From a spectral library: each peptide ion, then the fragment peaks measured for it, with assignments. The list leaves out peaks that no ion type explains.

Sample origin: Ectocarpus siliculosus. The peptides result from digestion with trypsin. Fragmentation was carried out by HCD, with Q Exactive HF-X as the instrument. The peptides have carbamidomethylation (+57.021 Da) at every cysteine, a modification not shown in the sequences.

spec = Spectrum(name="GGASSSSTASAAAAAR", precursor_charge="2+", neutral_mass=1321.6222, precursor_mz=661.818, mz=[141.066, 159.077, 175.119, 186.088, 245.124, 255.109, 273.120, 317.191, 342.141, 360.153, 388.231, 429.170, 459.268, 530.306, 617.339, 688.376, 789.422, 876.455, 963.486, 1050.518, 1137.547], intensity=[260, 145, 235, 479, 152, 195, 339, 161, 279, 152, 269, 111, 316, 324, 926, 829, 749, 999, 824, 570, 156], ann=["int. AS-H2O", "int. AS", "y_1", "b_3", "a_4", "b_4-H2O", "b_4", "y_3", "b_5-H2O", "b_5", "y_4", "b_6-H2O", "y_5", "y_6", "y_7", "y_8", "y_9", "y_10", "y_11", "y_12", "y_13"])
ID confidence: 99%

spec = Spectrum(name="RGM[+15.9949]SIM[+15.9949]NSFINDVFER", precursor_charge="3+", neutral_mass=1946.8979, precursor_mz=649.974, mz=[175.119, 262.086, 354.662, 446.194, 448.197, 451.230, 455.199, 533.286, 550.299, 561.282, 644.315, 665.326, 708.317, 762.343, 779.368, 822.362, 891.383, 892.453, 909.392, 992.460, 1039.522, 1056.460, 1126.554], intensity=[350, 107, 170, 261, 116, 251, 375, 147, 387, 464, 151, 274, 309, 117, 999, 128, 122, 760, 219, 109, 433, 259, 125], ann=["y_1", "int. M[+15.9949]N", "b_6++", "b_8-H2O++", "b_4", "y_3", "b_8++", "a_5", "y_4", "b_5", "b_6-CH4SO", "y_5", "b_6", "y_6-NH3", "y_6", "b_7", "b_8-H2O", "y_7", "b_8", "b_9-CH4SO", "y_8", "b_9", "y_9"])
ID confidence: 99%